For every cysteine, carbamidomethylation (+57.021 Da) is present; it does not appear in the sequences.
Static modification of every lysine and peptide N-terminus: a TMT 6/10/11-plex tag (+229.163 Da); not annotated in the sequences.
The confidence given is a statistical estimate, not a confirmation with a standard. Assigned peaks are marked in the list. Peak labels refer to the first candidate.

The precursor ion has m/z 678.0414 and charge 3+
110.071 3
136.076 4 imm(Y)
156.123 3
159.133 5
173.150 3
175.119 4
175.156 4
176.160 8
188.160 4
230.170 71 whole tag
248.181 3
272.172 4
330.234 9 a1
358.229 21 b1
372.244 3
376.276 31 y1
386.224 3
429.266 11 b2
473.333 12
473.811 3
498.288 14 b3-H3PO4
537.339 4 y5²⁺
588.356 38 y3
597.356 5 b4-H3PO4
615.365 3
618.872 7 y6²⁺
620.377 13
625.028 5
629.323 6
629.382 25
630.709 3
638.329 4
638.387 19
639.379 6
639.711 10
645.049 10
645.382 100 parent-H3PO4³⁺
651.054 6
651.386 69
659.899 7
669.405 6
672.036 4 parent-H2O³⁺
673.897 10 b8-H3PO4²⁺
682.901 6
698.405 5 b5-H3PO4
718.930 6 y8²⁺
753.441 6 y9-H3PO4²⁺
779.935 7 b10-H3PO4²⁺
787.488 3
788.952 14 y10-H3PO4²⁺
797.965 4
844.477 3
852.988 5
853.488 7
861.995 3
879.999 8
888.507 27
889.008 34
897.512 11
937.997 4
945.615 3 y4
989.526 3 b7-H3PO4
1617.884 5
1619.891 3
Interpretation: QAS[+79.9663]VTYQKPDK, strong
Precursor error: +0.7 ppm
Intensity explained: 50%
Bonds covered: 8 of 10
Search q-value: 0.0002
Protein: Syndecan-3 (Sdc3, P33671)
Residues the ladder does not order: V4-T5, P9-D10

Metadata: The sample comes from Rattus norvegicus. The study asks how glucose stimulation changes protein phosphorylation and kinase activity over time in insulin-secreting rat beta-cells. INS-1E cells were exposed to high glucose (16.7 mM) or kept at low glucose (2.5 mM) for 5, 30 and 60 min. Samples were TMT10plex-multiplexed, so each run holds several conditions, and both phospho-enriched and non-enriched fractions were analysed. Conditions of this sample: strain: INS-1E; material: cell lysate; medium: Krebs-Ringer bicarbonate HEPES buffer; extract: TiO2 phosphopeptide-enriched; multiplexed conditions: high glucose 16.7 mM and low glucose 2.5 mM at 5, 30 and 60 min. For digestion, trypsin was used. Recorded on LTQ Orbitrap Elite.